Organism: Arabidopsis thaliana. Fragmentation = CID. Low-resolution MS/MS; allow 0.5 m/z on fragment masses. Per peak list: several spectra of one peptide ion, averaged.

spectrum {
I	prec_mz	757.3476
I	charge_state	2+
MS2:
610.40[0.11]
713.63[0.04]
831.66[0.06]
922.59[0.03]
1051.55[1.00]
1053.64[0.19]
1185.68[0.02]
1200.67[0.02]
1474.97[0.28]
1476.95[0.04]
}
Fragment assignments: y10 1053.64, y11 +M(ox) 1200.67, b8 831.66, b10 +GY 1051.55
Top hit: LAEM(ox)PADSGYPAYL (high, 90%)
Modifications: oxidation on M4 | Chemical formula: C68H100N14O23S | Theoretical neutral mass: 1512.6806 Da | Intensity explained: 71% | Bonds covered: 4 of 13 | Source protein: V-type proton ATPase catalytic subunit A (VHA-A, O23654) | Protein positions: 368-381 | Species: Arabidopsis thaliana | Order not fixed by the main ion series: L1-E3, P5-S8, G9-Y10, P11-L14